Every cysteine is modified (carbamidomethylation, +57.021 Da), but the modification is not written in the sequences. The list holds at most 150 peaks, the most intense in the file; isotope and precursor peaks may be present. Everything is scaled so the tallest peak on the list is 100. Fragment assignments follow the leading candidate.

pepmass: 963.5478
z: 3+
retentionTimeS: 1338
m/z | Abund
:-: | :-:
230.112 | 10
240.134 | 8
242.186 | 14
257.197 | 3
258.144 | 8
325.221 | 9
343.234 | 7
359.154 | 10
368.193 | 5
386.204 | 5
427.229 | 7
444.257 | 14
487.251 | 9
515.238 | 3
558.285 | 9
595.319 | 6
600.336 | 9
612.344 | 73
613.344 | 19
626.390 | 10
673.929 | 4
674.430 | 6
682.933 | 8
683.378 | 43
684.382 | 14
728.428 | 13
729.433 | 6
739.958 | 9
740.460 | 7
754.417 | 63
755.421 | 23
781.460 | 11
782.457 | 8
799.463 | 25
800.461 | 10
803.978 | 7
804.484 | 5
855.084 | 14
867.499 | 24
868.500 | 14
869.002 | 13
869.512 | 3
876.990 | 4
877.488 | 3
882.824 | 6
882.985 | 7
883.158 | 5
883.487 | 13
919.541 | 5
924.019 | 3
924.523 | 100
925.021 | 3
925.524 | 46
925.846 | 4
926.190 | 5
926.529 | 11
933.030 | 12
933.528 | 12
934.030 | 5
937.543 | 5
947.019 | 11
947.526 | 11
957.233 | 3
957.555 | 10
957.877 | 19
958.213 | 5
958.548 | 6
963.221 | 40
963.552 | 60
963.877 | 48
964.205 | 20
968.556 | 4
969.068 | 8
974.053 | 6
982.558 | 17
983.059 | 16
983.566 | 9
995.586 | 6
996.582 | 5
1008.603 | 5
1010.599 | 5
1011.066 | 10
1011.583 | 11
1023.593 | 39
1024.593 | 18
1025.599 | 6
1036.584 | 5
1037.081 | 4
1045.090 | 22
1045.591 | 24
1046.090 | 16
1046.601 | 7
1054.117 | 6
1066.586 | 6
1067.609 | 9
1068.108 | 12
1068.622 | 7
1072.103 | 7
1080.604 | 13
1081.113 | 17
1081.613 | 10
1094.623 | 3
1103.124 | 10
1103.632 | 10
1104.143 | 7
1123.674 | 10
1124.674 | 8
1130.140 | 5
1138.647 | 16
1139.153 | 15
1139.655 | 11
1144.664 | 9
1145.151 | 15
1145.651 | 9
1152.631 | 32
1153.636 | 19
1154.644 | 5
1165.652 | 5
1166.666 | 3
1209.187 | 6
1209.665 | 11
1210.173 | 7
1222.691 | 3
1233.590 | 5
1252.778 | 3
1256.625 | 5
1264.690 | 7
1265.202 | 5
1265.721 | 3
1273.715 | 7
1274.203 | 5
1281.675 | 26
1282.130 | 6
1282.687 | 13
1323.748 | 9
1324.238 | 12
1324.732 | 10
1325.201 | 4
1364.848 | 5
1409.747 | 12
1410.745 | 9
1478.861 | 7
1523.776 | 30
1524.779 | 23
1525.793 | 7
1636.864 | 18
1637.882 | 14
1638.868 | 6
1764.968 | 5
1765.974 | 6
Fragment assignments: 444.257 y4, 612.344 y6, 683.378 y7, 754.417 y8, 867.499 y9, 924.523 y10, 1023.593 y11, 1152.631 y12, 1281.675 y13, 1409.747 y14, 1523.776 y15, 1636.864 y16, 1764.968 y17, 882.985 y17 2+, 947.019 y18 2+, 1045.090 y20 2+, 1080.604 y21 2+, 1144.664 y22 2+, 1209.187 y23 2+, 1323.748 y25 2+, 882.824 y25 3+, 925.524 y26 3+, 242.186 b2, 343.234 b3, 600.336 b5, 728.428 b6, 799.463 b7, 995.586 b9, 1123.674 b10, 626.390 b11 2+, 1364.848 b12, 682.933 b12 2+, 739.958 b13 2+, 803.978 b14 2+, 933.030 b16 2+, 982.558 b17 2+, 1011.066 b18 2+, 1067.609 b19 2+, 1103.124 b20 2+, 1138.647 b21 2+, 1222.691 b23 2+, 427.229 y4-NH3, 595.319 y6-NH3, 1036.584 y20-NH3 2+, 1072.103 y21-NH3 2+, 1264.690 y24-NH3 2+, 325.221 b3-H2O, 781.460 b7-H2O, 673.929 b12-H2O 2+, 674.430 b12-NH3 2+, 924.019 b16-H2O 2+, 974.053 b17-NH3 2+, 1094.623 b20-NH3 2+, 1130.140 b21-NH3 2+, 230.112 internal TQ, 240.134 internal AAP, 257.197 internal KK, 258.144 internal EK, 359.154 internal TQE, 368.193 internal QEK-H2O, 386.204 internal QEK, 487.251 internal KTQE, 613.344 y6 iso1, 684.382 y7 iso1, 729.433 b6 iso1, 740.460 b13 2+ iso1, 755.421 y8 iso1, 782.457 b7-H2O iso1, 800.461 b7 iso1, 804.484 b14 2+ iso1, 868.500 y9 iso1, 883.158 y25 3+ iso1, 883.487 y25 3+ iso2, 933.528 b16 2+ iso1, 934.030 b16 2+ iso2, 947.526 y18 2+ iso1, 983.059 b17 2+ iso1, 983.566 b17 2+ iso2, 996.582 b9 iso1, 1024.593 y11 iso1, 1025.599 y11 iso2, 1037.081 y20-NH3 2+ iso1, 1045.591 y20 2+ iso1, 1046.090 y20 2+ iso2, 1046.601 y20 2+ iso3, 1068.108 b19 2+ iso1, 1081.113 y21 2+ iso1, 1081.613 y21 2+ iso2, 1103.632 b20 2+ iso1, 1104.143 b20 2+ iso2, 1124.674 b10 iso1, 1139.153 b21 2+ iso1, 1139.655 b21 2+ iso2, 1153.636 y12 iso1, 1154.644 y12 iso2, 1265.202 y24-NH3 2+ iso1, 1282.687 y13 iso1, 1410.745 y14 iso1, 1524.779 y15 iso1, 1525.793 y15 iso2, 1765.974 y17 iso1
Proposed peptide: IKTQEKAPVKKINQEEVGLAAPAPTAR at M+1
Certainty: 90%
Molecular formula: C127H219N37O39 | Share of listed intensity explained: 74% | Protein's organism: Homo sapiens

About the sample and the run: The sample was taken from Homo sapiens. Sample conditions: clinical group: rheumatoid arthritis; material: CD14+ monocytes; method: LC-MS/MS Q Exactive. Protease used: trypsin. Fragment ions were generated by HCD.